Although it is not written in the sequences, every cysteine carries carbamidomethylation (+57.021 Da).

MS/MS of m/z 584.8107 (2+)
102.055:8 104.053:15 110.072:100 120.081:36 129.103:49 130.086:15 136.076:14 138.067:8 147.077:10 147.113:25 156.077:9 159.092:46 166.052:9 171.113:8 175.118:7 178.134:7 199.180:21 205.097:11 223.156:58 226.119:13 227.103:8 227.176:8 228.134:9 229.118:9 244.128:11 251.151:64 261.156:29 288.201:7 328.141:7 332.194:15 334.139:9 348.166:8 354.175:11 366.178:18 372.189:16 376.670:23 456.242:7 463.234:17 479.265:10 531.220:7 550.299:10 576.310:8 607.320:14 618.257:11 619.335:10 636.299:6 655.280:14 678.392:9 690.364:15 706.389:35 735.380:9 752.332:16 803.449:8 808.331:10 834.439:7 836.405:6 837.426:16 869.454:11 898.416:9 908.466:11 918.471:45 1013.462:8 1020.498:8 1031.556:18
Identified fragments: y1 +K (147.11), y2 +N (261.16), y3 +A (332.19), y4 +M (463.23), y7 +AGV (690.36), y8 +I (803.45), y9 +D (918.47), y10 +L (1031.56), b2 +HL (251.15), b3 +D (366.18), b4 +I (479.27), b5 +A (550.30), b6 +G (607.32), b7 +V (706.39), b8 +M (837.43), b9 +A (908.47), y1-H2O (129.10), y1-NH3 (130.09), y2-NH3 (244.13), b3-H2O (348.17), a2 (223.16), a7 (678.39), int. AGV (228.13), int. LD (229.12), immonium M (104.05), immonium H (110.07)
Possible peptides:
* HLDIAGVMANK (confident)
PTMs: none
Elemental formula: C50H85N15O15S
Intensity explained: 59%
Backbone bonds with an ion: 10 of 10
Observed mass: 1167.607 Da
Cleavage: one end was not made by the enzyme

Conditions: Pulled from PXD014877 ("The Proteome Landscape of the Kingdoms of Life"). Conditions of this sample: organism: Gallus gallus; fraction: high-pH fraction 7. Proteolysis: trypsin. Instrument: Q Exactive (fragmentation by HCD).